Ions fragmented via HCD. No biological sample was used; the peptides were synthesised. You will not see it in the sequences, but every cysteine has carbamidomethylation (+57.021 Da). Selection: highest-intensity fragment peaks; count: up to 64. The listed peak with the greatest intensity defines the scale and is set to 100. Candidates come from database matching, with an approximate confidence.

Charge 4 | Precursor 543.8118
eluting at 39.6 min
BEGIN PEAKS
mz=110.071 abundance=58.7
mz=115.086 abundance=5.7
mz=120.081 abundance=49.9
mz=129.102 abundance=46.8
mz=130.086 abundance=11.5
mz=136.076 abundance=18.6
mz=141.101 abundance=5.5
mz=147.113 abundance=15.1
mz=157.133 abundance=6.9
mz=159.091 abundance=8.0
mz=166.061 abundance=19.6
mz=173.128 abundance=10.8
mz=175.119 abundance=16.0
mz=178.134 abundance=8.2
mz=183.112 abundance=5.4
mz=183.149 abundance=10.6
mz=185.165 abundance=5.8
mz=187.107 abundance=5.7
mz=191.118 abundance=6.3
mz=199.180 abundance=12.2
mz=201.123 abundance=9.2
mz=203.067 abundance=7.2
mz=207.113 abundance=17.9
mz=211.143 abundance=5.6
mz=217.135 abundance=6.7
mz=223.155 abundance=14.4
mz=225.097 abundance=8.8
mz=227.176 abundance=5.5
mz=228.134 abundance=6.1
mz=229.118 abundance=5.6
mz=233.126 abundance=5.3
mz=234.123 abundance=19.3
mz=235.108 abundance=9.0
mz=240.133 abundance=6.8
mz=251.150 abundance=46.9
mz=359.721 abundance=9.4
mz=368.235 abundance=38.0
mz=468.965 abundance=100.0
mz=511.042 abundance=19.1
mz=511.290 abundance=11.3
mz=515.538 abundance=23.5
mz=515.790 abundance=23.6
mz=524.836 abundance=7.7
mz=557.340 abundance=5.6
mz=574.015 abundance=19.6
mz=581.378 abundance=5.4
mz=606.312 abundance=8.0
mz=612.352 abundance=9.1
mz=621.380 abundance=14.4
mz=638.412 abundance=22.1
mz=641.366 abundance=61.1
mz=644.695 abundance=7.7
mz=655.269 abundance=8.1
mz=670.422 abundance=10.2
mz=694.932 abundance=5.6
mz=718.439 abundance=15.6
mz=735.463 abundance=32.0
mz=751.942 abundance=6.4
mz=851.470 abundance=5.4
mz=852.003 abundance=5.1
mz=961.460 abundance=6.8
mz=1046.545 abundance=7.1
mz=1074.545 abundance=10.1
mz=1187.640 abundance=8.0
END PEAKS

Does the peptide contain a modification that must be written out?
No, none to report.

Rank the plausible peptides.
{"LHSDSLDSRLSILPPLRPR": 0.98}

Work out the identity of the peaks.
175.119 is y1 | 638.412 is y5 | 735.463 is y6 | 368.235 is y6++ | 524.836 is y9++ | 581.378 is y10++ | 468.965 is y12+++ | 574.015 is y15+++ | 612.352 is y16+++ | 641.366 is y17+++ | 515.538 is y18++++ | 251.150 is b2 | 606.312 is b11++ | 621.380 is y5-NH3 | 718.439 is y6-NH3 | 359.721 is y6-NH3++ | 751.942 is y13-NH3++ | 852.003 is y15-NH3++ | 223.155 is a2 | 173.128 is int. SL-CO | 183.112 is int. SL-H2O | 183.149 is int. LP-CO | 199.180 is int. IL-CO | 201.123 is int. SL | 203.067 is int. SD | 211.143 is int. LP | 225.097 is int. HS | 227.176 is int. IL | 229.118 is int. LD | 110.071 is imm. H | 515.790 is y18++++ M+1